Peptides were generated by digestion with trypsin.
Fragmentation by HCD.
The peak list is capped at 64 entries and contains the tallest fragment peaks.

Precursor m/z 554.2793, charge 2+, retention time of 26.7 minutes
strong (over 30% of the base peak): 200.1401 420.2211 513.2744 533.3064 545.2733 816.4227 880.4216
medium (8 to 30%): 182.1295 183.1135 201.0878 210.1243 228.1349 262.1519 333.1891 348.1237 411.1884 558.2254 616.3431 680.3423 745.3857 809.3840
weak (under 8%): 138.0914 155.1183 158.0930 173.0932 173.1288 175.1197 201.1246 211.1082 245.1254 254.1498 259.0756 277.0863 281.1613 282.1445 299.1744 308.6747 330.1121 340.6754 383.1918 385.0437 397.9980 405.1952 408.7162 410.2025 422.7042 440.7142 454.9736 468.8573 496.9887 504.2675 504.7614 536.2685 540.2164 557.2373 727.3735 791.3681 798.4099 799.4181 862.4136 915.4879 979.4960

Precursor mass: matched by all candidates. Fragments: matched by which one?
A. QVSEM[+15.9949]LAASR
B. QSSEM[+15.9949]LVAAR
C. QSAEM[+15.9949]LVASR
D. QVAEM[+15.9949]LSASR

Pick D, QVAEM[+15.9949]LSASR.

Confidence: very strong, 99%
Peak identities: 158.0930 -> y_1-NH3, 173.0932 -> AE-CO internal, 173.1288 -> LS-CO internal, 175.1197 -> y_1, 183.1135 -> LS-H2O internal, 200.1401 -> a_2, 201.0878 -> AE internal, 201.1246 -> LS internal, 210.1243 -> b_2-H2O, 211.1082 -> b_2-NH3, 228.1349 -> b_2, 245.1254 -> y_2-NH3, 259.0756 -> EM[+15.9949]-H2O internal, 262.1519 -> y_2, 277.0863 -> EM[+15.9949] internal, 281.1613 -> b_3-H2O, 282.1445 -> b_3-NH3, 299.1744 -> b_3, 308.6747 -> y_6-CH4SO^2, 330.1121 -> AEM[+15.9949]-H2O internal, 333.1891 -> y_3, 340.6754 -> y_6^2, 348.1237 -> AEM[+15.9949] internal, 405.1952 -> y_7^2, 408.7162 -> y_8-CH4SO^2, 410.2025 -> b_4-H2O, 411.1884 -> b_4-NH3, 420.2211 -> y_4, 440.7142 -> y_8^2, 533.3064 -> y_5, 545.2733 -> precursor-H2O^2, 557.2373 -> b_5-H2O, 558.2254 -> b_5-NH3, 616.3431 -> y_6-CH4SO, 680.3423 -> y_6, 745.3857 -> y_7-CH4SO, 791.3681 -> y_7-H2O, 809.3840 -> y_7, 816.4227 -> y_8-CH4SO, 862.4136 -> y_8-H2O, 880.4216 -> y_8, 915.4879 -> y_9-CH4SO, 979.4960 -> y_9